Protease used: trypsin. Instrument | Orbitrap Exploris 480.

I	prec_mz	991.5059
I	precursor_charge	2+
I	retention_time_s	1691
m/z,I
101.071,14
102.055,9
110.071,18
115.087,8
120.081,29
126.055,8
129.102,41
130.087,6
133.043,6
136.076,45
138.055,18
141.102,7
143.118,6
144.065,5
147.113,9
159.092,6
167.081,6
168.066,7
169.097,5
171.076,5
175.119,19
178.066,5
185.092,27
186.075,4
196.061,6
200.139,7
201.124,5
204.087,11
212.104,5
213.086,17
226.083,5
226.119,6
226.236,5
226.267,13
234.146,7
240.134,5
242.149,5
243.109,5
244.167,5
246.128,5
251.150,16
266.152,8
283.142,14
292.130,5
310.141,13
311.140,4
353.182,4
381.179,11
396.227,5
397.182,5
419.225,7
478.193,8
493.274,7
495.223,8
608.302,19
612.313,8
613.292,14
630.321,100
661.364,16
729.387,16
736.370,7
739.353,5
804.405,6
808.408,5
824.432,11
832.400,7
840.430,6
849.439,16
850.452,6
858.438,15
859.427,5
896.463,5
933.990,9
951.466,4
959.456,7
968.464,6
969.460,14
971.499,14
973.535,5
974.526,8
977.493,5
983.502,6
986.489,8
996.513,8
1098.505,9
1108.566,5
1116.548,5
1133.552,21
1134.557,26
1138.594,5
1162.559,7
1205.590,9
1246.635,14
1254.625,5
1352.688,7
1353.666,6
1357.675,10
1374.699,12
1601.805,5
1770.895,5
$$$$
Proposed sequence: DPPANIQLFQEVPNGQSK (99%)
Monoisotopic mass: 1980.9905 Da; Explained intensity: 59%; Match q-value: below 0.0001; Measured neutral mass: 1980.997 Da; Order not fixed by the main ion series: P13-N14, G15-Q16
Fragment annotation: 101.071 Q immonium, 102.055 E immonium, 120.081 F immonium, 129.102 y1-H2O, 130.087 y1-NH3, 141.102 internal PA-CO, 147.113 y1, 169.097 internal PA, 185.092 a2, 212.104 internal PN, 213.086 b2, 234.146 y2, 242.149 internal IQ, 266.152 internal PPA, 283.142 internal PAN, 292.130 b3-H2O, 310.141 b3, 353.182 a4, 381.179 b4, 396.227 internal PANI, 397.182 internal PNGQ, 419.225 y4, 478.193 b5-NH3, 493.274 internal PPANI, 495.223 b5, 608.302 b6, 612.313 y6-H2O, 613.292 y6-NH3, 630.321 y6, 729.387 y7, 736.370 b7, 840.430 y8-H2O, 849.439 b8, 858.438 y8, 933.990 y17++, 968.464 y9-H2O, 969.460 y9-NH3, 986.489 y9, 996.513 b9, 1116.548 y10-NH3, 1133.552 y10, 1134.557 y10 M+1, 1246.635 y11, 1352.688 b12, 1357.675 y12-NH3, 1374.699 y12, 1601.805 y14